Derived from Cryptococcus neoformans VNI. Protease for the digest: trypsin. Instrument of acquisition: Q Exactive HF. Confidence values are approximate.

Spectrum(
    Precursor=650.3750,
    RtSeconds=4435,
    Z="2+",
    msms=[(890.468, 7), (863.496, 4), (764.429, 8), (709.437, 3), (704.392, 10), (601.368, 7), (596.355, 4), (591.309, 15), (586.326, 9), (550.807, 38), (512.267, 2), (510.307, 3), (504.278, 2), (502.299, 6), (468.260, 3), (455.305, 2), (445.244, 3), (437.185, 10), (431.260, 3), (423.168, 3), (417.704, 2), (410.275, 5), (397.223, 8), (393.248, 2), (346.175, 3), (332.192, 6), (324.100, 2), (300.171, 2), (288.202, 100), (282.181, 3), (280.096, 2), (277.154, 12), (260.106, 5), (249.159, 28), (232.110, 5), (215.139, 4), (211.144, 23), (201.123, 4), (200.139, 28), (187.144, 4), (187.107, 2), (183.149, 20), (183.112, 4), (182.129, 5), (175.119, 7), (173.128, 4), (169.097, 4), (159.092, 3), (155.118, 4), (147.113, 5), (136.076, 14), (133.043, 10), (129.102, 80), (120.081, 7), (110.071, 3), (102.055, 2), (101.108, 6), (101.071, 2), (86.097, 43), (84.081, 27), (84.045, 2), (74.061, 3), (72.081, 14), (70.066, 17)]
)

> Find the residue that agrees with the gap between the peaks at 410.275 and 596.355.
That is a gap of 186.080, so it matches tryptophan (W) (residue mass 186.079).

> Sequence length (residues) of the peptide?
11 amino acid residues.

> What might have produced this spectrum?
KAPIWLSTDLR, 0.99

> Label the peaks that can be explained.
70.066 [imm(P)], 74.061 [imm(T)], 84.081 [imm(K-NH3)], 86.097 [imm(L/I)], 101.108 [a1], 159.092 [imm(W)], 169.097 [int(AP)], 173.128 [int(LS-CO)], 175.119 [y1], 182.129 [b2-H2O], 183.112 [b2-NH3], 183.149 [int(PI-CO)], 200.139 [b2], 201.123 [int(LS)], 211.144 [int(PI)], 282.181 [int(API)], 288.202 [y2], 300.171 [int(IW)], 393.248 [b4-NH3], 397.223 [int(PIW)], 410.275 [b4], 468.260 [int(APIW)], 504.278 [y4], 510.307 [int(PIWL)], 550.807 [y9²⁺], 586.326 [y10²⁺], 591.309 [y5], 596.355 [b5], 704.392 [y6], 709.437 [b6], 890.468 [y7]
Probable co-eluting peptide: LYC(cam)VYVAVGQK (2+), giving 147.113 [y1], 277.154 [b2], 332.192 [y3], 431.260 [y4], 437.185 [b3], 502.299 [y5], 601.368 [y6], 764.429 [y7], 863.496 [y8]